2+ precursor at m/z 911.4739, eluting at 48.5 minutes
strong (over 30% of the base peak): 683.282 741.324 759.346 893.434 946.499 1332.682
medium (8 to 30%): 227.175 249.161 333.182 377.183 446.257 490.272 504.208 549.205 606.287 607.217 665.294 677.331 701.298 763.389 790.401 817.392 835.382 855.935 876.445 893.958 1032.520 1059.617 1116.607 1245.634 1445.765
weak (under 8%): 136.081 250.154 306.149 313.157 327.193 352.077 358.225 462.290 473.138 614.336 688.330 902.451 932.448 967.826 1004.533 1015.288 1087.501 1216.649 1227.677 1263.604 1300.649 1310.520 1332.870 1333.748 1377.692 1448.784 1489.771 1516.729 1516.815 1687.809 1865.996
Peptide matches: {"AAYALSEGLGVIAC[Carbamidomethyl]IGEK": "99%"}
Modifications: carbamidomethylation on C14 | Calculated mass: 1820.9342 Da | Precursor error: -0.5 ppm | Matched intensity: 38% | Taxon: Arabidopsis thaliana | Observed mass: 1820.933 Da
What each peak is: y3 at 333.182, y4 at 446.257, y5 at 606.287, y6 at 677.331, y7 at 790.401, y9 at 946.499, y11 at 1116.607, y12 at 1245.634, y13 at 1332.682, y14 at 1445.765, y15 at 1516.815, b3 at 306.149, b4 at 377.183, b5 at 490.272, b9 at 876.445, b11 at 1032.520, b13 at 1216.649, b15 at 1489.771, b7-H2O at 688.330, a11 at 1004.533, p-H2O++ at 902.451

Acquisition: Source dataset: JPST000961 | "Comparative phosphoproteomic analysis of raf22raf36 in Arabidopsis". organism=Arabidopsis thaliana. The peptides result from digestion with trypsin. MS instrument: TripleTOF 5600.